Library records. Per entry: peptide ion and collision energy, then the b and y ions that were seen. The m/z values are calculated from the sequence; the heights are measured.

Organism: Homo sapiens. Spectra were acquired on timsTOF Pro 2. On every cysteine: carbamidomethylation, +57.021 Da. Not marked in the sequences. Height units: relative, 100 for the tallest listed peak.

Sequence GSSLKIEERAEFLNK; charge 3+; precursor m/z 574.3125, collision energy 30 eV
261.1557	37	y2
345.1768	81	b4
503.7694	88	y8(2+)
568.2908	56	y9(2+)
586.3559	18	b6
600.8146	100	b11(2+)
624.8328	18	y10(2+)
674.3488	19	b12(2+)
688.8802	47	y11(2+)
715.3985	21	b7
788.9383	46	y13(2+)
1248.6583	74	y10
1347.6903	18	b12

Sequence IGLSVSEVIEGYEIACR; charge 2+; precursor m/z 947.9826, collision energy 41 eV
335.1496	84	y2
406.1867	66	y3
470.2973	53	b5
519.2708	59	y4
557.3293	100	b6
648.3134	90	y5
686.3719	31	b7
785.4404	67	b8
811.3767	30	y6
868.3982	59	y7
898.5244	37	b9
997.4407	36	y8
1027.5670	44	b10
1110.5248	79	y9
1209.5933	16	y10
1338.6359	14	y11
1376.6943	30	b13
1425.6678	37	y12
1524.7363	29	y13
1611.7683	29	y14

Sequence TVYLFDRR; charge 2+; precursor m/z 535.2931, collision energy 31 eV
331.2201	37	y2
364.1867	44	b3
446.2470	100	y3
477.2708	22	b4
593.3154	69	y4
706.3995	38	y5
739.3661	39	b6
869.4628	53	y6
895.4672	49	b7

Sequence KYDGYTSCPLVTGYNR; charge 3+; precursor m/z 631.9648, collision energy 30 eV
292.1656	21	b2
364.6661	26	b6(2+)
408.1821	36	b7(2+)
452.2252	28	y3
460.2534	42	y8(2+)
464.2140	38	b4
488.1975	49	b8(2+)
509.2467	100	y4
540.2687	22	y9(2+)
610.2944	82	y5
627.2773	41	b5
693.3239	69	b12(2+)
709.3628	66	y6
728.3250	19	b6
815.3570	20	b7
822.4468	11	y7
919.4996	9	y8
975.3876	46	b8
1185.5245	39	b10

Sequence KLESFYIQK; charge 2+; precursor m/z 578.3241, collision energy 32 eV
242.1863	40	b2
275.1714	79	y2
371.2289	73	b3
388.2554	30	y3
551.3188	18	y4
605.3293	34	b5
698.3872	31	y5
768.3926	18	b6
785.4192	54	y6
881.4767	40	b7
914.4618	100	y7
1009.5353	39	b8
1027.5459	34	y8

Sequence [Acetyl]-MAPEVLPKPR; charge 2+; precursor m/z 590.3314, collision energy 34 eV
272.1717	18	y2
342.1482	20	b3
400.2667	8	y3
471.1908	23	b4
497.3195	100	y4
570.2592	20	b5
610.4035	29	y5
709.4719	50	y6
838.5145	69	y7
935.5673	27	y8
1006.6044	23	y9

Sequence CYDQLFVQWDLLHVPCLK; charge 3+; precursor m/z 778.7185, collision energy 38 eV
260.1969	36	y2
324.1013	25	b2
420.2275	42	y3
439.1282	67	b3
490.2915	7	y8(2+)
517.2803	100	y4
547.8050	34	y9(2+)
567.1868	36	b4
616.3487	13	y5
640.8446	16	y10(2+)
680.2708	31	b5
704.8739	12	y11(2+)
753.4076	14	y6
754.4081	28	y12(2+)
827.3392	18	b6
827.9423	38	y13(2+)
866.4917	41	y7
884.4844	12	y14(2+)
926.4077	23	b7
979.5757	39	y8
1006.0271	16	y16(2+)
1087.5588	49	y17(2+)
1094.6027	38	y9
1280.6820	7	y10
1408.7406	21	y11
1581.7406	26	b12
1654.8774	7	y13

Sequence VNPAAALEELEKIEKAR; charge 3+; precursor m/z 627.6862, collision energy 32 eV
311.1714	40	b3
374.2510	50	y3
503.2936	68	y4
558.3246	56	y9(2+)
616.3777	28	y5
622.8459	100	y10(2+)
679.3879	93	y11(2+)
714.9065	18	y12(2+)
744.4727	14	y6
785.9436	85	y14(2+)
834.4700	89	y15(2+)
853.9698	68	b16(2+)
873.5153	40	y7
891.4915	31	y16(2+)
1115.6418	14	y9
1244.6844	36	y10
1357.7686	17	y11
1499.8428	83	y13

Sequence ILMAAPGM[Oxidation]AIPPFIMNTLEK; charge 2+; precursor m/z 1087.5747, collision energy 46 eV
227.1754	100	b2
358.2159	38	b3
429.2530	86	b4
490.2871	75	y4
500.2901	66	b5
604.3301	51	y5
801.3997	65	b8
848.4546	65	y7
872.4369	14	b9
985.5209	14	b10
1189.6285	94	y10
1302.7126	68	y11
1373.7498	48	y12
1577.8066	14	y14
1674.8594	42	y15

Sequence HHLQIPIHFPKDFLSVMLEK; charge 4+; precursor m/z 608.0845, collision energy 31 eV
276.1554	56	y2
516.2678	56	b4
520.2800	58	y4
619.3484	100	y5
629.3518	26	b5
706.3804	58	y6
819.4645	88	y7
839.4886	51	b7
900.9895	67	y15(2+)
1306.7075	49	y11